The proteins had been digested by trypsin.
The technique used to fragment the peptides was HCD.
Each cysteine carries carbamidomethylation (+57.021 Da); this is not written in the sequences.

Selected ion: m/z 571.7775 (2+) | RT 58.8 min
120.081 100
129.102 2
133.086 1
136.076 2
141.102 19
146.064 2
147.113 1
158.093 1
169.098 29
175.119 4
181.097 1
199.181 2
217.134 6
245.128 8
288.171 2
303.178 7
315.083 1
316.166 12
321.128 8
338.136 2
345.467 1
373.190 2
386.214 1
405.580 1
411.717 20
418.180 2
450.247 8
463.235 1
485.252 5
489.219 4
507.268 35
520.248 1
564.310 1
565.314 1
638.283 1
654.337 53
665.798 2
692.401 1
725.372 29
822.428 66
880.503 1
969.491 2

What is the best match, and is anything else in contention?
[Acetyl]-MFPAFGFGAR, confident, 99%

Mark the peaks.
120.081 -> imm. F; 141.102 -> PA-CO internal; 146.064 -> a1; 158.093 -> y1-NH3; 169.098 -> PA internal; 175.119 -> y1; 217.134 -> FP-CO internal; 245.128 -> FP internal; 303.178 -> y3; 316.166 -> FPA internal; 321.128 -> b2; 373.190 -> PAFG internal; 411.717 -> y8^2; 418.180 -> b3; 450.247 -> y4; 463.235 -> FPAF internal; 485.252 -> y9^2; 489.219 -> b4; 507.268 -> y5; 654.337 -> y6; 725.372 -> y7; 822.428 -> y8; 969.491 -> y9